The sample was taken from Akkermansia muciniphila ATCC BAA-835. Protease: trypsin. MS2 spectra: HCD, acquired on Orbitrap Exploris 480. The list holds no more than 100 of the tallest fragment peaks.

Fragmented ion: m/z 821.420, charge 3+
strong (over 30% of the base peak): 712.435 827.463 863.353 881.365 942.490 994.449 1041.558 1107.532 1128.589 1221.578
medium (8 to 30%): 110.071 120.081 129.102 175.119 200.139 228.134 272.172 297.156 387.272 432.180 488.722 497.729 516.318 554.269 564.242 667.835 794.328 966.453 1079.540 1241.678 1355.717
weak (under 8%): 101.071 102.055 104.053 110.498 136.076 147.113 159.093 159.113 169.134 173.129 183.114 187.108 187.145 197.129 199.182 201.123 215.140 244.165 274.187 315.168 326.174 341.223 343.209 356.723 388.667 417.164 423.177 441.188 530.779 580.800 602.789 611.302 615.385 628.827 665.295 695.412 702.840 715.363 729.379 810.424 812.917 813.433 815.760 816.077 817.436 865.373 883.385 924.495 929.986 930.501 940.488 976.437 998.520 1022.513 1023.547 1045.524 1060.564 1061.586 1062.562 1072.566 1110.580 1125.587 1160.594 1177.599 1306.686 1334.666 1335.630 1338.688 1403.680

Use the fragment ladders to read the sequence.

The precursor sits at m/z 821.420 with charge 3+, so the neutral mass is 2461.238 Da.

In the y series, reading runs from the C-terminus and begins at water plus a proton (19.018):
y1 175.119: +156.101 = R
y2 274.187: +99.068 = V
y3 387.272: +113.085 = L/I
y4 516.318: +129.046 = E
y5 615.385: +99.067 = V
y6 712.435: +97.050 = P
y7 827.463: +115.028 = D
y8 942.490: +115.027 = D
y9 1041.558: +99.068 = V
y10 1128.589: +87.031 = S
y11 1241.678: +113.089 = L/I
y12 1355.717: +114.039 = N
Delta (MH+ - last y): 1106.53 = a gap, not read here

The b series is read from the N-terminus and starts from a proton (1.007):
b? 564.242: +563.235 = a gap, not read here
b? 665.295: +101.053 = T
b? 794.328: +129.033 = E
b? 881.365: +87.037 = S
b? 994.449: +113.084 = L/I
b? 1107.532: +113.083 = L/I
b? 1221.578: +114.046 = N
b? 1334.666: +113.088 = L/I

Reading, N- to C-terminus: [563.235 Da]TESLLNLSVDDPVELVR (unresolved stretches are given as masses). L = Leu or Ile.

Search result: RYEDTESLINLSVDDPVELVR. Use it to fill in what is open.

RYED weighs 563.234, for the gap of 563.235.
The whole peptide comes to 2461.234 Da, against 2461.238 measured.

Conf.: confident
Peak assignments:
| m/z | ion |
|---|---|
| 102.055 | immonium E |
| 136.076 | immonium Y |
| 159.113 | internal SV-CO |
| 169.134 | internal PV-CO |
| 173.129 | internal SL-CO |
| 175.119 | y(1)+ |
| 183.114 | internal SL-H2O |
| 187.108 | internal SV |
| 197.129 | internal PV |
| 200.139 | internal IN-CO |
| 201.123 | internal SL |
| 228.134 | internal IN |
| 274.187 | y(2)+ |
| 297.156 | internal NLS-H2O |
| 315.168 | internal NLS |
| 326.174 | internal PVE |
| 356.723 | y(6)++ |
| 387.272 | y(3)+ |
| 388.667 | b(6)-H2O++ |
| 417.164 | internal SVDD |
| 441.188 | b(7)++ |
| 488.722 | b(8)-H2O++ |
| 497.729 | b(8)++ |
| 516.318 | y(4)+ |
| 554.269 | b(9)++ |
| 564.242 | b(4)+ |
| 615.385 | y(5)+ |
| 665.295 | b(5)+ |
| 667.835 | b(11)++ |
| 695.412 | y(6)-NH3+ |
| 702.840 | b(12)-NH3++ |
| 712.435 | y(6)+ |
| 794.328 | b(6)+ |
| 827.463 | y(7)+ |
| 863.353 | b(7)-H2O+ |
| 881.365 | b(7)+ |
| 942.490 | y(8)+ |
| 966.453 | a(8)+ |
| 976.437 | b(8)-H2O+ |
| 994.449 | b(8)+ |
| 998.520 | y(18)-H2O++ |
| 1023.547 | y(9)-H2O+ |
| 1041.558 | y(9)+ |
| 1079.540 | a(9)+ |
| 1107.532 | b(9)+ |
| 1110.580 | y(10)-H2O+ |
| 1128.589 | y(10)+ |
| 1221.578 | b(10)+ |
| 1241.678 | y(11)+ |
| 1334.666 | b(11)+ |
| 1338.688 | y(12)-NH3+ |
| 1355.717 | y(12)+ |
| 1403.680 | b(12)-H2O+ |